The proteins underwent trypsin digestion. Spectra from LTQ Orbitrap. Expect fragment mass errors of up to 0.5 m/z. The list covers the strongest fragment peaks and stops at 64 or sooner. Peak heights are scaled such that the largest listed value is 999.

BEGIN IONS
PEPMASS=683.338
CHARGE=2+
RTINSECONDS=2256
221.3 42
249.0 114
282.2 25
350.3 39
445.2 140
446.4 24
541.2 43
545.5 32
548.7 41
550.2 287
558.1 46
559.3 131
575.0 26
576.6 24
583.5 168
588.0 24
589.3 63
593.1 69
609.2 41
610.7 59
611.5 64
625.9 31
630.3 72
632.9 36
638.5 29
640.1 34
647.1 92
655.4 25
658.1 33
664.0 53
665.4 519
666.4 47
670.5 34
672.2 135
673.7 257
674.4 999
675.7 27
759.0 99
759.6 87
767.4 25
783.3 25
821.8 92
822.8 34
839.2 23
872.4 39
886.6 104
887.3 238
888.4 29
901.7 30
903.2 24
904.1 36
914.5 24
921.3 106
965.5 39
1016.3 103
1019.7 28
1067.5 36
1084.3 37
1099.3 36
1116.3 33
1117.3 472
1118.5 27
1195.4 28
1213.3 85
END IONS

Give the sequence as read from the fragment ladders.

Given a precursor m/z of 683.338 and a charge of 2+, the neutral mass equals 1364.661 Da.

y series, C-terminal residue first, counted from water plus a proton (19.018):
y 282.2: +263.2 = a gap (residues unknown)
y 445.2: +163.0 = Y
y 558.1: +112.9 = L/I
y 672.2: +114.1 = N
y 759.0: +86.8 = S
y 887.3: +128.3 = K/Q
y 1016.3: +129.0 = E
y 1117.3: +101.0 = T
Remaining mass between the last y ion and MH+: 248.4 = possibly F + T, or M(+15.99) + T (order not shown)

Beginning at a proton (1.007), read the b ions from the N-terminus:
b2 249.0: +248.0 = possibly F + T, or M(+15.99) + T (order not shown)
b 921.3: +672.3 = a gap (residues unknown)
b 1084.3: +163.0 = Y
b 1213.3: +129.0 = E
What is left from the last b ion to MH+ less water: 134.4 = a gap (residues unknown)

These steps get as far as <248.0>TE(K/Q)SNLYE<134.4>, leaving the gaps open. Leu and Ile weigh the same, so both are written L.

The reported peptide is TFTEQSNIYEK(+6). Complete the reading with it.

- TF: calculated 248.116, observed 248.0
- K(+6): calculated 134.115, observed 134.4
Total: 1364.656 Da calculated, 1364.661 Da from the precursor.

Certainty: 99%
Assignments: 282.2 (y2 +EK(+6)) | 445.2 (y3 +Y) | 558.1 (y4 +I) | 672.2 (y5 +N) | 759.0 (y6 +S) | 887.3 (y7 +Q) | 1016.3 (y8 +E) | 1117.3 (y9 +T) | 559.3 (y9^2+) | 249.0 (b2 +TF) | 921.3 (b8) | 1084.3 (b9 +Y) | 1213.3 (b10 +E) | 541.2 (y4-17) | 1099.3 (y9-18) | 550.2 (y9-18^2+) | 589.3 (b5-18) | 903.2 (b8-18) | 904.1 (b8-17) | 1195.4 (b10-18) | 674.4 (prec-18^2+) | 888.4 (y7 M+1) | 1118.5 (y9 M+1)